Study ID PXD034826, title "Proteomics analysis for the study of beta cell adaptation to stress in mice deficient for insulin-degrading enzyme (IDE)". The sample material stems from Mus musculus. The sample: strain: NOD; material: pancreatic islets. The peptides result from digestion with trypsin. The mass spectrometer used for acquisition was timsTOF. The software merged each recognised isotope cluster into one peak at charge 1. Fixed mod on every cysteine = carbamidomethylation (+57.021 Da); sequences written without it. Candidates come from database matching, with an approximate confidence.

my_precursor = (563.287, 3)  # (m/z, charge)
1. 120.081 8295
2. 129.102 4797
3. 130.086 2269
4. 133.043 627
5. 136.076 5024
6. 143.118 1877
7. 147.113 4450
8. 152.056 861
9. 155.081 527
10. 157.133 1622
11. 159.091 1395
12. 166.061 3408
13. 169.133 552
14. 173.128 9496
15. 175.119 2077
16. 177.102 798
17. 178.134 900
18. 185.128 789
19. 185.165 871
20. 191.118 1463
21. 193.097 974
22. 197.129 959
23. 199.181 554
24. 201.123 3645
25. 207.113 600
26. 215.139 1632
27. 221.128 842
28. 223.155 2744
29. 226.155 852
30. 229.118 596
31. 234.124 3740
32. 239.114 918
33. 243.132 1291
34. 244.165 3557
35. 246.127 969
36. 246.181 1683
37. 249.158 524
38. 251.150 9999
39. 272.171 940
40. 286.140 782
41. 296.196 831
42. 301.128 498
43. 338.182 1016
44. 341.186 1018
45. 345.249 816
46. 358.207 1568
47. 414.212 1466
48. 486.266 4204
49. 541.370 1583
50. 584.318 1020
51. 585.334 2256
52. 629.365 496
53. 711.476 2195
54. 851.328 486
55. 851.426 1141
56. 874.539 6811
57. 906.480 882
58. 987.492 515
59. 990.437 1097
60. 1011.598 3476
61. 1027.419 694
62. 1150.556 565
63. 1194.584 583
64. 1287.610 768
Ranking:
1. SLVTHYCELVGANPK (prob. 99%)
PTMs: only the fixed ones
Chemical formula: C74H118N20O23S
Calculated monoisotopic mass: 1686.8399 Da
Intensity explained: 37%
Cleavages seen: 10 of 14
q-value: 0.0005
Peak labels: y1-H2O (129.102) | y1-NH3 (130.086) | imm(C(cam)) (133.043) | imm(Y) (136.076) | y1 (147.113) | a2 (173.128) | b2 (201.123) | y2-H2O (226.155) | y2 (244.165) | int(VTH) (338.182) | y3 (358.207) | y5 (486.266) | y6 (585.334) | y9 (987.492) | b8 (990.437) | y10 (1150.556) | y11 (1287.610)